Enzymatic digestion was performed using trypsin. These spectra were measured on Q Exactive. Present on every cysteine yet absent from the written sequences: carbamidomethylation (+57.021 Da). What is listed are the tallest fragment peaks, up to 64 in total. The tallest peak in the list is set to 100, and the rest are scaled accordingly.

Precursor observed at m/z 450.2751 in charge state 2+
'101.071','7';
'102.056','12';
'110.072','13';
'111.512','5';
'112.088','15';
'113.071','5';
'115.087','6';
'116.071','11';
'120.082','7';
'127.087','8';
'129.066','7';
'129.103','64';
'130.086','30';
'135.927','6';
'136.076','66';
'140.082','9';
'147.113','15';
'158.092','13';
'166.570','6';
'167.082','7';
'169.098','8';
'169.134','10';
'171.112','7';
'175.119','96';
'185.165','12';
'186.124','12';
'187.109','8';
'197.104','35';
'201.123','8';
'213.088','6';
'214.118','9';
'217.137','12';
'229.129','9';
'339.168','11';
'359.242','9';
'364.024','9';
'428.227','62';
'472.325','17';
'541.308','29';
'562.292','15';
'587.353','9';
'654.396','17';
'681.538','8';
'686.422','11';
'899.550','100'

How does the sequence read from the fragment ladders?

The neutral mass is 898.536 Da for the 2+ precursor at m/z 450.2751.

Here is the y series, read from the C-terminus and starting from water plus a proton (19.018):
y1 175.119: +156.101 = R
y3 359.242: +184.123 = a gap that may be A + L/I (this step gives no order)
y4 472.325: +113.083 = L/I
y5 587.353: +115.028 = D
y6 686.422: +99.069 = V
MH+ exceeds the last y ion by 213.12, corresponding to a gap that may be G + R, or N + V (this step gives no order)

b series, N-terminal residue first, counted from a proton (1.007):
b 428.227: +427.220 = a stretch of undetermined residues
b 541.308: +113.081 = L/I
b 654.396: +113.088 = L/I
From the last b ion up to MH+ less water: 227.14 = a gap that may be A + R, or L/I + N, or Q + V (this step gives no order)

Between the cleavages of b 654.396 and y 175.119, by the precursor mass: 71.04 = A

Together the steps give <gap 213.12>VDLLAR, with each open stretch written as its mass. Mass does not tell L from I, so L stands for either.

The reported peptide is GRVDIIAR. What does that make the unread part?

213.12 = GR (calculated 213.123)
Peptide mass: 898.535 Da (calculated).

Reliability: 99%
Ion assignments: 899.55 parent | 175.12 y1 | 428.23 b4 | 197.10 b2-NH3 | 541.31 b5 | 472.33 y4 | 654.40 b6 | 112.09 imm(R-NH3) | 158.09 y1-NH3 | 686.42 y6 | 587.35 y5 | 359.24 y3 | 229.13 y2-NH3